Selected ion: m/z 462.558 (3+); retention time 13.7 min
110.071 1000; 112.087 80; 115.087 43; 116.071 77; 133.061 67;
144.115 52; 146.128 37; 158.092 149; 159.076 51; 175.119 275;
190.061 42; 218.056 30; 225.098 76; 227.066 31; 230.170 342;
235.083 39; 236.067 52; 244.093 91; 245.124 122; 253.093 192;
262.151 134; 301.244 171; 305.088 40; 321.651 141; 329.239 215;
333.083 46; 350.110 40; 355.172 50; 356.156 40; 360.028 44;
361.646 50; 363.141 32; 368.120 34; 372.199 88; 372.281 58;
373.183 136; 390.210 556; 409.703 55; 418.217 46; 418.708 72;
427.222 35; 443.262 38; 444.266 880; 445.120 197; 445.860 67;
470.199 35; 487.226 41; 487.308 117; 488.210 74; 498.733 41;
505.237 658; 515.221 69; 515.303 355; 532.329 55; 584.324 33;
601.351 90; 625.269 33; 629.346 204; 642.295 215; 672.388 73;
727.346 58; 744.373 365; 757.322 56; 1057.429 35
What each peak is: 175.12 (y1 +R); 262.15 (y2 +S); 390.21 (y3 +Q); 505.24 (y4 +D); 642.30 (y5 +H); 321.65 (y5^2); 757.32 (y6 +D); 1057.43 (y9 +DAN); 329.24 (b1 +[TMT6plex]-V); 444.27 (b2 +D); 515.30 (b3 +A); 629.35 (b4 +N); 744.37 (b5 +D); 498.73 (b7^2 +HD); 158.09 (y1-NH3); 245.12 (y2-NH3); 372.20 (y3-H2O); 373.18 (y3-NH3); 487.23 (y4-H2O); 488.21 (y4-NH3); 625.27 (y5-NH3); 727.35 (b5-NH3); 301.24 (a1); 487.31 (a3); 601.35 (a4); 225.10 (int. DH-CO); 244.09 (int. DQ); 253.09 (int. DH); 368.12 (int. DHD); 110.07 (imm(H)); 112.09 (imm(R-NH3)); 230.17 (tag ion)
Possible sequences:
1. [TMT6plex]-VDANDHDQSR (almost certain)
PTMs: a TMT 6/10/11-plex tag on the N-terminus
Chemical formula: C52[13C]4H89N18[15N]O22
Calculated mass: 1384.6534 Da
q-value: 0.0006
Source protein: Semenogelin-1 (SEMG1, P04279)
Termini: one end was not made by the enzyme
Stretches of unproven order: none

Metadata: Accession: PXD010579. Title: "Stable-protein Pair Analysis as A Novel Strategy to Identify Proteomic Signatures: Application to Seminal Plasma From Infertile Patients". The sample was sourced from Homo sapiens. The study sought seminal plasma proteome signatures of infertile men grouped by semen parameters (normozoospermic, asthenozoospermic, oligozoospermic, azoospermic; 4 each). It used TMT 10-plex quantification in two multiplex pools, each with 8 patient samples plus a pooled internal control, and analysed stable-protein pairs. The single deposited run is one multiplexed pool mixing several patient groups. Conditions of this sample: material: seminal plasma. Cleavage enzyme: trypsin. Instrument: LTQ Orbitrap Velos (fragmentation by HCD).